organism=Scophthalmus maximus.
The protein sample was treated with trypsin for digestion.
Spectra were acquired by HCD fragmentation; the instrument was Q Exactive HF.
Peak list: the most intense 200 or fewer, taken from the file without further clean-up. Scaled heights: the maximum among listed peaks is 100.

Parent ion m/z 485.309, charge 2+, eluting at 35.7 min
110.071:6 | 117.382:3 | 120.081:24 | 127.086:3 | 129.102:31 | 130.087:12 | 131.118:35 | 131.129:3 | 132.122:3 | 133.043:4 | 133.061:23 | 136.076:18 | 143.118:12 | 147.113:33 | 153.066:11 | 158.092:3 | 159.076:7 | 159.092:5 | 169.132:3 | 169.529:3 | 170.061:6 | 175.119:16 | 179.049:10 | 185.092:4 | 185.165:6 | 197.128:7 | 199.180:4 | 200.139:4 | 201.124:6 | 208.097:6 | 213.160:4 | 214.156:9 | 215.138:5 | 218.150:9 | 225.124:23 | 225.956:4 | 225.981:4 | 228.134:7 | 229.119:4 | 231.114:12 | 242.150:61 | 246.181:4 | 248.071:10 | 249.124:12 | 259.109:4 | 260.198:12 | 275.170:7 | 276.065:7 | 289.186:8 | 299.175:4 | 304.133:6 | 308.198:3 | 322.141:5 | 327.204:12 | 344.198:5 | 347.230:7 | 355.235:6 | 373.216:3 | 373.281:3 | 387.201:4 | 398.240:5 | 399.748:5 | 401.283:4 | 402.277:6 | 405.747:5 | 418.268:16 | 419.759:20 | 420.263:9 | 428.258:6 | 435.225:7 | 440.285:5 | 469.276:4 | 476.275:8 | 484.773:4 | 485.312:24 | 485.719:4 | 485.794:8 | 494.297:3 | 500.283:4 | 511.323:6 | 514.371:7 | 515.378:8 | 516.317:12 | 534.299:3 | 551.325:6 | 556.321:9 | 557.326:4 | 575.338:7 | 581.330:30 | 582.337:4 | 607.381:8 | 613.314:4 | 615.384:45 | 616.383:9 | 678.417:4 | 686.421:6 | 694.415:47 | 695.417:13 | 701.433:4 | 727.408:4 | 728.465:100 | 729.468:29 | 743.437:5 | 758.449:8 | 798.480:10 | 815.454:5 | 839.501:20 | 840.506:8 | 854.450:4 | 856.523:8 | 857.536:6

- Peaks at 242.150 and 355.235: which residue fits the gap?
  The gap amounts to 113.085; the matching residue is leucine or isoleucine (L/I) at residue mass 113.084.

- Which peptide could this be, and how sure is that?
  LQIVNLAAK
Probability: 99%

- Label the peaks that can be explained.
  129.102 = y(1)-H2O | 130.087 = y(1)-NH3 | 147.113 = y(1) | 200.139 = y(2)-H2O | 201.124 = y(2)-NH3 | 214.156 = a(2) | 218.150 = y(2) | 225.124 = b(2)-NH3 | 242.150 = b(2) | 289.186 = y(3) | 308.198 = y(6)++ | 327.204 = int. IVN | 355.235 = b(3) | 398.240 = int. VNLA | 402.277 = y(4) | 440.285 = int. IVNL | 485.312 = precursor++ | 516.317 = y(5) | 551.325 = b(5)-NH3 | 615.384 = y(6) | 616.383 = y(6) M+1 | 728.465 = y(7) | 729.468 = y(7) M+1 | 839.501 = y(8)-NH3 | 840.506 = y(8)-NH3 M+1 | 856.523 = y(8)

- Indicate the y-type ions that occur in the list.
  y1, y2, y3, y4, y5, y6, y7 and y8.